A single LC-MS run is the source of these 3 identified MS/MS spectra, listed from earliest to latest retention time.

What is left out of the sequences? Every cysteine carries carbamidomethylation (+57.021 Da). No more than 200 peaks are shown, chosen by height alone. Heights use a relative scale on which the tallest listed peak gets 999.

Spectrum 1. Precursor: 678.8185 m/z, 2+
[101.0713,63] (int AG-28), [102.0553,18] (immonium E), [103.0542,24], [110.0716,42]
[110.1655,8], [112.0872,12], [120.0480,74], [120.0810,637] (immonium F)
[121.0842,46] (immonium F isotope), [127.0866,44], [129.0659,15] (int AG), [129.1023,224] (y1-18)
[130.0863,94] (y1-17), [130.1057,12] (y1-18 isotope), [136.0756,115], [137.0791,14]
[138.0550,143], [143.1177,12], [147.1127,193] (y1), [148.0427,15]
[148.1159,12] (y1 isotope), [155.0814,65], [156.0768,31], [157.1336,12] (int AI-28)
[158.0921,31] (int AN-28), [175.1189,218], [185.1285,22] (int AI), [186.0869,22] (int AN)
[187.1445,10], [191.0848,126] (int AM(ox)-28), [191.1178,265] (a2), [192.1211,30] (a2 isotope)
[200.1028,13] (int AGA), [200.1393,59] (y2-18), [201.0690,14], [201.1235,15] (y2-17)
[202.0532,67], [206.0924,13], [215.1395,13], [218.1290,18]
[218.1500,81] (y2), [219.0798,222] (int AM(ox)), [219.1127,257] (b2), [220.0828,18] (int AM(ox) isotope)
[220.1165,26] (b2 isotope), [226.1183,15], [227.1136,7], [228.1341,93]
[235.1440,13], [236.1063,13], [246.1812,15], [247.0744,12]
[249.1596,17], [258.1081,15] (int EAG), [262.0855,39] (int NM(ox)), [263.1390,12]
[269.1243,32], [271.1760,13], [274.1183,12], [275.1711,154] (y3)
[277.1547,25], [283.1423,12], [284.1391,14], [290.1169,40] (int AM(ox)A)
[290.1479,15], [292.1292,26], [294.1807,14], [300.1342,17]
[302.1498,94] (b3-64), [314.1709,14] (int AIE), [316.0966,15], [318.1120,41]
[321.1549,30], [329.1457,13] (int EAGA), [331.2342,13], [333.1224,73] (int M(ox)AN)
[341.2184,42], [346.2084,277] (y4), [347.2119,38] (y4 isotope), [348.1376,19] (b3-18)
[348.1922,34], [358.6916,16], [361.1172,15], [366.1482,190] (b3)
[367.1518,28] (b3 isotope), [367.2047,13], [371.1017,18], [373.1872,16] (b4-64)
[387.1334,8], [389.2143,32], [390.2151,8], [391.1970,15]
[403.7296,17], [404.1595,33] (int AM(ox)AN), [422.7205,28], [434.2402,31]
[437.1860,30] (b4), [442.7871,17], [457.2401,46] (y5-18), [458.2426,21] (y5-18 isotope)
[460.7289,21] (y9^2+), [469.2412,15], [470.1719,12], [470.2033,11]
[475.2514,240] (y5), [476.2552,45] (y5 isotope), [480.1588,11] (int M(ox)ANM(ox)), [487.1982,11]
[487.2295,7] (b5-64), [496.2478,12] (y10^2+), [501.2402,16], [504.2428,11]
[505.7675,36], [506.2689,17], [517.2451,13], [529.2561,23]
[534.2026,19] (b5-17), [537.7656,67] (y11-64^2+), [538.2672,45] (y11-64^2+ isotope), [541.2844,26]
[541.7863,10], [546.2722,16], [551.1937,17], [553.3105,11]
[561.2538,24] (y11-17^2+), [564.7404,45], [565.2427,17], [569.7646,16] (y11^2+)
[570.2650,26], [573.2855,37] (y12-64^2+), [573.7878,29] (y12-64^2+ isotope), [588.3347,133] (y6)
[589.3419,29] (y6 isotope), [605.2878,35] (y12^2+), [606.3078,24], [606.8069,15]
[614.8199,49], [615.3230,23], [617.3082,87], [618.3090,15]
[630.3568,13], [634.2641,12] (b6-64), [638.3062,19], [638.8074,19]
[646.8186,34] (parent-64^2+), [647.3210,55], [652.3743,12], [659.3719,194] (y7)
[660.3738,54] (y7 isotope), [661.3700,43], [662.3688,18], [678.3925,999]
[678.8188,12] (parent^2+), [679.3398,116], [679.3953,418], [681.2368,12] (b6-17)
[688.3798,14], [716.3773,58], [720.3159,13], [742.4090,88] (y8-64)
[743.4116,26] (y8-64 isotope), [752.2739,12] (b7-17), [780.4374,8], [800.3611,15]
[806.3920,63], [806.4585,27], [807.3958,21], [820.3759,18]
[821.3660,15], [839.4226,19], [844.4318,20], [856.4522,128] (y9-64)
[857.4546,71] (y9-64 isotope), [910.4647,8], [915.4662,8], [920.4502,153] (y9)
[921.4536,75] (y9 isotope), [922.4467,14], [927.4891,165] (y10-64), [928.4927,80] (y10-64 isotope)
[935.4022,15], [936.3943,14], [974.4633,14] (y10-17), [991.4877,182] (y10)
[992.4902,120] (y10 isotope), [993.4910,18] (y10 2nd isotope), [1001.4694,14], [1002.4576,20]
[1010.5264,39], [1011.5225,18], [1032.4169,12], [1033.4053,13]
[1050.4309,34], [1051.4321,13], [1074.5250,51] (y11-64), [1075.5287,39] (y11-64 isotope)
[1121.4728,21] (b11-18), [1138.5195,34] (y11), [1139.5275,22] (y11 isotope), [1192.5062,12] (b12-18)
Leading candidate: FAM(ox)ANM(ox)AIEAGAK
Chance of being right: 0.99
Monoisotopic mass: 1355.6214 Da
Explained intensity: 57%
Bonds covered: 11 of 12
Source protein: 3-isopropylmalate dehydratase large subunit (leuC, A3DHI4)
Position in protein: 212-224
Organism: Acetivibrio thermocellus
Residues whose order the peaks leave open: N5-M6

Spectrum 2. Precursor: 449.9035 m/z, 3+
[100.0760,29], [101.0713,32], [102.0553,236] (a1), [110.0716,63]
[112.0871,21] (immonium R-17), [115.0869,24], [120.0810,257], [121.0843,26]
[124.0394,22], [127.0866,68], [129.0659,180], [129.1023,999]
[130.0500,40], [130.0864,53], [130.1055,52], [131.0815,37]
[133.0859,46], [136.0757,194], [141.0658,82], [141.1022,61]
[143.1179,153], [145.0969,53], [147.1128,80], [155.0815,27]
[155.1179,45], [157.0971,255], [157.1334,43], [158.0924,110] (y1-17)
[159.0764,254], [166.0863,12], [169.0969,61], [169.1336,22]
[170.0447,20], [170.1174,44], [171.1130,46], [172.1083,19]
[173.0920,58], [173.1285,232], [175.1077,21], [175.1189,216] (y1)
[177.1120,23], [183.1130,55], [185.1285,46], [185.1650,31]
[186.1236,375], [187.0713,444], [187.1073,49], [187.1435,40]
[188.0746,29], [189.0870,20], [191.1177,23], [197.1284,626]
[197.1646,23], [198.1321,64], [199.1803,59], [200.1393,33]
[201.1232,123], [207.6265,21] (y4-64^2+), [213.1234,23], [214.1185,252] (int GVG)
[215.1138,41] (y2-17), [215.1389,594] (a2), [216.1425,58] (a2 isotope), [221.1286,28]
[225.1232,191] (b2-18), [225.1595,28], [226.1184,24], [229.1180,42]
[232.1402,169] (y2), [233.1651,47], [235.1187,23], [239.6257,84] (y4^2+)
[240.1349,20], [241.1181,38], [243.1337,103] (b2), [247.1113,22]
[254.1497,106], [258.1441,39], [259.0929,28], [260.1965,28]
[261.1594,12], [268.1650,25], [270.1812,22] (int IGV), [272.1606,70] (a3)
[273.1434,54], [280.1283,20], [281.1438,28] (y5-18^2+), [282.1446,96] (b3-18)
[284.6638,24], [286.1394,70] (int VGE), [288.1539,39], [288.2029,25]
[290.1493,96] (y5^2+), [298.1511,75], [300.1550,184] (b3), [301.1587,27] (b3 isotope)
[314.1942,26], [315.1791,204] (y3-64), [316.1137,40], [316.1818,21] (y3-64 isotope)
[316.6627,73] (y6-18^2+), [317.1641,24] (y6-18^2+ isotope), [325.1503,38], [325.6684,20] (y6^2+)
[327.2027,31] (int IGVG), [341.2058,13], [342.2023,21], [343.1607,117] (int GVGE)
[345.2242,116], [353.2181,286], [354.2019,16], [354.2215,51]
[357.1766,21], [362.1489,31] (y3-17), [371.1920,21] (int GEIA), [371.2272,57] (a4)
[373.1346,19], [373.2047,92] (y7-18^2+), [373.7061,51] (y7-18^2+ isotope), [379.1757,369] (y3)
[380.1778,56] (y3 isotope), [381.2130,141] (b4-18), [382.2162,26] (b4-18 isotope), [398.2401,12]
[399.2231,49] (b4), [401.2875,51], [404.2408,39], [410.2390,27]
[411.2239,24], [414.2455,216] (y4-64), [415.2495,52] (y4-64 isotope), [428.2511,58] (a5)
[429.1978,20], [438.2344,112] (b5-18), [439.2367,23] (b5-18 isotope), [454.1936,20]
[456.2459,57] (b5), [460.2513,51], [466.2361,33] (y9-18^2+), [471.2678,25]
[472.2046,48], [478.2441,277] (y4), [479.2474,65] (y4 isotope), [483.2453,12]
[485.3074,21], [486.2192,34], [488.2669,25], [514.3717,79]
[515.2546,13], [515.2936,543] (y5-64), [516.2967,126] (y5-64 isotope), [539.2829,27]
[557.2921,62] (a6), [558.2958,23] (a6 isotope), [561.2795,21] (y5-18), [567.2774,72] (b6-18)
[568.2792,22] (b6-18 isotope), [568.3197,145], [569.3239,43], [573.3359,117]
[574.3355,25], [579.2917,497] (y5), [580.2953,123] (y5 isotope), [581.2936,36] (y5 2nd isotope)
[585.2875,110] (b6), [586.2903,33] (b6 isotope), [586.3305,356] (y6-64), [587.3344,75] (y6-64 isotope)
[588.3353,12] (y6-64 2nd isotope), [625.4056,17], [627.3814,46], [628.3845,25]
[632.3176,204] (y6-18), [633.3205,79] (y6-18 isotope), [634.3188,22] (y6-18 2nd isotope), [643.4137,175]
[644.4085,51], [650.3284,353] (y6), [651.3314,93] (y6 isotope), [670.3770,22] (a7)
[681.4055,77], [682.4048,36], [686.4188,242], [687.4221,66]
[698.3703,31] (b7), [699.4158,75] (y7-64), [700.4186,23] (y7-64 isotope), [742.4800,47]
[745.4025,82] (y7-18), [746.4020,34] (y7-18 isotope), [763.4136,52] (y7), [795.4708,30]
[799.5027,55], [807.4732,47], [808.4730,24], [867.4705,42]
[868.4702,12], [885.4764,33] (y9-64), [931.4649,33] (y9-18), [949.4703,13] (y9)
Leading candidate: EIGVGEIATVM(ox)GR
Chance of being right: 0.99
Monoisotopic mass: 1346.6864 Da
Explained intensity: 48%
Bonds covered: 11 of 12
Source protein: 2,3-bisphosphoglycerate-independent phosphoglycerate mutase (gpmI, A3DBQ2)
Position in protein: 173-185
Organism: Acetivibrio thermocellus
Residues whose order the peaks leave open: E1-I2

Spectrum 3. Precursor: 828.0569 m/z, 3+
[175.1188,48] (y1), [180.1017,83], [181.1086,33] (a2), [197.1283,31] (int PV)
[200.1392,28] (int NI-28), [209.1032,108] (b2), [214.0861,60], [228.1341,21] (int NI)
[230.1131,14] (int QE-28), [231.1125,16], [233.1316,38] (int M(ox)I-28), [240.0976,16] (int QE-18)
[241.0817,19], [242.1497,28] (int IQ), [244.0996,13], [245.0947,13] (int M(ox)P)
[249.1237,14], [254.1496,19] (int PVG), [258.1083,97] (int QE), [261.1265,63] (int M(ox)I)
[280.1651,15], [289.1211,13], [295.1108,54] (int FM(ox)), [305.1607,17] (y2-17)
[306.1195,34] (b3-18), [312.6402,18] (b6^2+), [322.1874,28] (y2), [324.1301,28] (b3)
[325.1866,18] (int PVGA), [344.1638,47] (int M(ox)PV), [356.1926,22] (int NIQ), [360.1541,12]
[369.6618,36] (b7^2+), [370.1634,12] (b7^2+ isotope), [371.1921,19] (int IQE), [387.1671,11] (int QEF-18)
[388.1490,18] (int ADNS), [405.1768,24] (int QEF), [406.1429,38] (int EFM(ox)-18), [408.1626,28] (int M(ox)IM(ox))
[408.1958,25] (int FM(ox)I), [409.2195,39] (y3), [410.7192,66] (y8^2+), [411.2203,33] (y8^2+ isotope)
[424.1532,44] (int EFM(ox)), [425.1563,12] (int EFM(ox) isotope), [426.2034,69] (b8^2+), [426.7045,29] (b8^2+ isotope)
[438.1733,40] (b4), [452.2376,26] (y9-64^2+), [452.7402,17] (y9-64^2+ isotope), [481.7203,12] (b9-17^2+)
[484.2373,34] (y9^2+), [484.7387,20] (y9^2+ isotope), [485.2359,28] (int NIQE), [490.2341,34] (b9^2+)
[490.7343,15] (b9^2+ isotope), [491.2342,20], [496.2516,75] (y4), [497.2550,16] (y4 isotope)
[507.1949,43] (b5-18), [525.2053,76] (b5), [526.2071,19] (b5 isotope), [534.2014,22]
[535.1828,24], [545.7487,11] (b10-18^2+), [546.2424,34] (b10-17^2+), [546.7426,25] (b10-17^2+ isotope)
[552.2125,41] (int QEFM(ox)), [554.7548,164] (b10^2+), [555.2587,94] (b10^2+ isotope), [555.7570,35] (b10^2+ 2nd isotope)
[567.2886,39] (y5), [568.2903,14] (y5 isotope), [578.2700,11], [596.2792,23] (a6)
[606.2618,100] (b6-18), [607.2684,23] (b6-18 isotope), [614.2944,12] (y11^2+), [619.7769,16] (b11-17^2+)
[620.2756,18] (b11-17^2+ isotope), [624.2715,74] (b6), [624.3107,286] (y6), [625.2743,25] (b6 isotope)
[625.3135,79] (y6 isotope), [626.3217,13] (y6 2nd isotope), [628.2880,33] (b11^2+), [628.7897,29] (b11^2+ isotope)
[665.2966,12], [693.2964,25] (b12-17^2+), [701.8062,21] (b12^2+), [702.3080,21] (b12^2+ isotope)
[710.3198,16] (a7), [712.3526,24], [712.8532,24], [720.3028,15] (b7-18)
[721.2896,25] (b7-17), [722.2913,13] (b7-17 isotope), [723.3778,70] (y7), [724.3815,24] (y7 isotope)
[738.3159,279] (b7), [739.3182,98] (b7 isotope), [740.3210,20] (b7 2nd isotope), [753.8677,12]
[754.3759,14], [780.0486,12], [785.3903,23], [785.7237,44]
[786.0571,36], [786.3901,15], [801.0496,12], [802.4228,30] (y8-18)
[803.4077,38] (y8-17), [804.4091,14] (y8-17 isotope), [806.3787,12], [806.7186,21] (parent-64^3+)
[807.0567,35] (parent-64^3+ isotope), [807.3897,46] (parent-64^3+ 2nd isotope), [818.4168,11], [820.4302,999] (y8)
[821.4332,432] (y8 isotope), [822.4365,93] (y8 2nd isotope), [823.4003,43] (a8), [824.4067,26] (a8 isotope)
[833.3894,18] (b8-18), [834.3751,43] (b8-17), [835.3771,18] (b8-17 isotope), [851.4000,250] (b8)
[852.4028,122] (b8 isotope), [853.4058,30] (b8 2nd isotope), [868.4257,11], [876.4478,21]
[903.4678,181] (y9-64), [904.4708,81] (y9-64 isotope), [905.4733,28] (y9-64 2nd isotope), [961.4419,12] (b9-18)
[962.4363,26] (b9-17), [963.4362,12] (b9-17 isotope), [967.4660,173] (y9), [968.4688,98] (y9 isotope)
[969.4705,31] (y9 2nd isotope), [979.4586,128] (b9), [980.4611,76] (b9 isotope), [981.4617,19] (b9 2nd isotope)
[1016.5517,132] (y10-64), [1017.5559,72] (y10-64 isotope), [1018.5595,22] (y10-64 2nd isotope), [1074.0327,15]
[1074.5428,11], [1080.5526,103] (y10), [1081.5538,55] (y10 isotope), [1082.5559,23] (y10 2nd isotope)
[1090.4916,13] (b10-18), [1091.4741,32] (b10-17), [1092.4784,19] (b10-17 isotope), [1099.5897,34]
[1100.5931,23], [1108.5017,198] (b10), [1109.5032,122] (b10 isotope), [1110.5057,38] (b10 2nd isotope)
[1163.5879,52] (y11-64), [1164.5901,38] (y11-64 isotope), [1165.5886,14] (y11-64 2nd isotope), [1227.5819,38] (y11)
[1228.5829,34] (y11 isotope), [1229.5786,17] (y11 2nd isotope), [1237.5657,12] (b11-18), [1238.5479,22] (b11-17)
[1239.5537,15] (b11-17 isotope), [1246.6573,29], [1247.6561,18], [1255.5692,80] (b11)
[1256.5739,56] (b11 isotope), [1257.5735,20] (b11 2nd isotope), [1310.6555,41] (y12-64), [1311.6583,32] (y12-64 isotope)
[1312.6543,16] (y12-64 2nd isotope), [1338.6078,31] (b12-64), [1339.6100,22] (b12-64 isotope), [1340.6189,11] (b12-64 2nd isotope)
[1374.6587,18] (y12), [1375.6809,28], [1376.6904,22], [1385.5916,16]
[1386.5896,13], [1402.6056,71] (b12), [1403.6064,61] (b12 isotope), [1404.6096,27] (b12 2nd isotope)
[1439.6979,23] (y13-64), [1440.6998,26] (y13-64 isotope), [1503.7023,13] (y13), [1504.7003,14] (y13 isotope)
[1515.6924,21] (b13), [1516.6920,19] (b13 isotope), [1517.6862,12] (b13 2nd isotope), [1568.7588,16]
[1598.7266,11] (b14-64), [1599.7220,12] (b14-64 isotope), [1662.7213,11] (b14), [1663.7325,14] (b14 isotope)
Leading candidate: HADNSVNIQEFM(ox)IM(ox)PVGASSFR
Chance of being right: 0.99
Monoisotopic mass: 2481.1417 Da
Explained intensity: 91%
Bonds covered: 20 of 21
Source protein: Enolase (eno, A3DBQ5)
Position in protein: 158-179
Organism: Acetivibrio thermocellus
Residues whose order the peaks leave open: H1-A2

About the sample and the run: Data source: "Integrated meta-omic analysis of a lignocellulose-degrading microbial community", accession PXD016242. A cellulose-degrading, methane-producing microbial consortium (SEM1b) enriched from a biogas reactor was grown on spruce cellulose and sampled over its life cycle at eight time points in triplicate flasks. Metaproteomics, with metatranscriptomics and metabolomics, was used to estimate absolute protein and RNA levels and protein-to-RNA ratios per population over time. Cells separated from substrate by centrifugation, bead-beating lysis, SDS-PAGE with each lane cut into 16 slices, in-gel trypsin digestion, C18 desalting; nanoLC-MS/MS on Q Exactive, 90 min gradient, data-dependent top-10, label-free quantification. Experimental condition: organism: SEM1b microbial consortium (Ruminiclostridium thermocellum, Coprothermobacter proteolyticus, Methanothermobacter thermautotrophicus and others); material: cells from culture; medium: spruce cellulose medium; time: 23 h. The proteins had been digested by trypsin. The fragmentation method was HCD, and the measurements were made on Q Exactive.